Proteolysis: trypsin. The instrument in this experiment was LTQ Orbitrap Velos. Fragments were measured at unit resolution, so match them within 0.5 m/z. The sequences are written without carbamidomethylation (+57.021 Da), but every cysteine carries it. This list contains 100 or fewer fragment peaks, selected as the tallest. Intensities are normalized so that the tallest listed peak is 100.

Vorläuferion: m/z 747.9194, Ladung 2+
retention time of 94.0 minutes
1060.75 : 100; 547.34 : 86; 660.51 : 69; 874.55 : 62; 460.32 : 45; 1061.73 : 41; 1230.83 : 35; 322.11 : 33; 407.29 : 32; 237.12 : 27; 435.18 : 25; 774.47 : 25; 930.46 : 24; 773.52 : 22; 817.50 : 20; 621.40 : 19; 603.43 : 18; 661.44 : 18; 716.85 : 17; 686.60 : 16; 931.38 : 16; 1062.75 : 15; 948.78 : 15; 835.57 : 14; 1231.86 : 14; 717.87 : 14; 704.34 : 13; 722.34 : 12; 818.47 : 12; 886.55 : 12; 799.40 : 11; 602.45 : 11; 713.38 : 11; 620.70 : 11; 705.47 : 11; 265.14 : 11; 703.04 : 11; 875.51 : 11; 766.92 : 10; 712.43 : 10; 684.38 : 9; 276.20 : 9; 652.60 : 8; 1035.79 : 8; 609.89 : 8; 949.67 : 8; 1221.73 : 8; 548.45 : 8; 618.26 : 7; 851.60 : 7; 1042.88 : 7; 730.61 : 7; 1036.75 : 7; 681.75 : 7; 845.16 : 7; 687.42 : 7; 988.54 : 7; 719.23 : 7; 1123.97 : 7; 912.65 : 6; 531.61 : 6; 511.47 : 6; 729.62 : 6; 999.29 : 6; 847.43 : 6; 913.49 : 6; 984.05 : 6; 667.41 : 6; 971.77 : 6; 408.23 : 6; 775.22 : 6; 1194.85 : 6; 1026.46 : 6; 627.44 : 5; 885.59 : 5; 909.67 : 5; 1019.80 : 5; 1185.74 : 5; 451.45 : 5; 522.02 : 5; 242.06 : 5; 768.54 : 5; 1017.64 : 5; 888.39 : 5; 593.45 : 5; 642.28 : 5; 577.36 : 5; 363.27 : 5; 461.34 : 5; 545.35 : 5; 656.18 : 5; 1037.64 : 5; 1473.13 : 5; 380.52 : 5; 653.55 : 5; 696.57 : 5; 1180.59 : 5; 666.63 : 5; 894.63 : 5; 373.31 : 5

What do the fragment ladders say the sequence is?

The precursor sits at m/z 747.9194 with charge 2+, so the neutral mass is 1493.824 Da.

y series, reading in from the C-terminus, initial value water plus a proton (19.018):
y? 373.31: +354.29 = a stretch that the mass alone does not identify
y? 460.32: +87.01 = S
y? 547.34: +87.02 = S
y? 660.51: +113.17 = L/I
y? 773.52: +113.01 = L/I
y? 874.55: +101.03 = T
y? 1060.75: +186.20 = W
y? 1230.83: +170.08 = tentatively A + V, or G + L/I, order unknown
Delta (MH+ - last y): 264.00 = tentatively T + Y, order unknown

For the b series, read from the N-terminus and start from a proton (1.007):
b2 265.14: +264.13 = tentatively T + Y, order unknown
b3 322.11: +56.97 = G
b4 435.18: +113.07 = L/I
b5 621.40: +186.22 = W
b6 722.34: +100.94 = T
b7 835.57: +113.23 = L/I
b8 948.78: +113.21 = L/I
b9 1035.79: +87.01 = S
b? 1221.73: +185.94 = tentatively W, or A + D, or E + G, or S + V, order unknown
Taking water and the last b ion from MH+ leaves 255.09 = tentatively R + V, order unknown

b 1221.73 plus y 373.31 differs from the neutral mass plus two protons by 99.20 = V

Putting the steps together: [gap 264.13]GLWTLLSSV[gap 255.09]. This is not a full sequence. L stands for leucine or isoleucine, which have the same mass.

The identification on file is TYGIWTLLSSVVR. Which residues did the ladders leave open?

264.13 = TY (calculated 264.111)
255.09 = VR (calculated 255.170)
The whole peptide comes to 1493.824 Da, against 1493.824 measured.

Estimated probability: 99%
Ions assigned: 1060.75 y9 | 547.34 y5 | 660.51 y6 | 874.55 y8 | 460.32 y4 | 1061.73 y9 isotope | 1230.83 y11 | 322.11 b3 | 407.29 a4 | 237.12 a2 | 435.18 b4 | 930.46 b8-H2O | 773.52 y7 | 817.50 b7-H2O | 621.40 b5 | 603.43 b5-H2O | 661.44 y6 isotope | 931.38 b8-H2O isotope | 948.78 b8 | 835.57 b7 | 1231.86 y11 isotope | 704.34 b6-H2O | 722.34 b6 | 818.47 b7-H2O isotope | 265.14 b2 | 875.51 y8 isotope | 1035.79 b9 | 949.67 b8 isotope | 1221.73 b11 | 548.45 y5 isotope | 1017.64 b9-H2O | 593.45 a5 | 461.34 y4 isotope | 373.31 y3